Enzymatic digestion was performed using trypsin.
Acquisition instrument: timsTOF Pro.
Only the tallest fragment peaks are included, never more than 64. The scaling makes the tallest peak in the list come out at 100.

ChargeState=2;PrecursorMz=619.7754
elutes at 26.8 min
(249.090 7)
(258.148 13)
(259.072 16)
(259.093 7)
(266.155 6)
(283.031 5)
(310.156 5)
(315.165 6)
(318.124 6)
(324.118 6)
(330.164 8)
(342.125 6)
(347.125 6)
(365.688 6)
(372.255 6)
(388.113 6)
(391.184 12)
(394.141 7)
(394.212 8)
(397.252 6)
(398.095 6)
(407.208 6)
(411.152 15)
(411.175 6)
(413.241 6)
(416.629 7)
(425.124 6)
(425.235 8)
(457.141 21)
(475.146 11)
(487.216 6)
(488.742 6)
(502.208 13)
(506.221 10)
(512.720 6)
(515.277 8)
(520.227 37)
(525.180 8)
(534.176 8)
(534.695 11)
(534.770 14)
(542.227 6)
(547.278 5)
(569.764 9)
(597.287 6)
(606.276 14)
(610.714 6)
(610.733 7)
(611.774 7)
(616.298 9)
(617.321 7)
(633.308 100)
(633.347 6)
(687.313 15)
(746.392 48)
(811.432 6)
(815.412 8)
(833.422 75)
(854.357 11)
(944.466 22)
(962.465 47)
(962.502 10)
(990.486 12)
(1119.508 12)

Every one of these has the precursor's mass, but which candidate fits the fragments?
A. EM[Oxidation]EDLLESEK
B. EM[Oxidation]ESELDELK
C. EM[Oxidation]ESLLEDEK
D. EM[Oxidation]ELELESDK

EM[Oxidation]ESLLEDEK, choice C. Matching b and y ions: 2 for A, 3 for B, 6 for C and 2 for D.

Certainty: 99%
Identified fragments: 249.090: a2; 258.148: y2-H2O; 259.072: b2-H2O; 330.164: int(ESL); 388.113: b3-H2O; 391.184: y3; 475.146: b4-H2O; 502.208: y4-H2O; 520.227: y4; 633.308: y5; 746.392: y6; 815.412: y7-H2O; 833.422: y7; 944.466: y8-H2O; 962.465: y8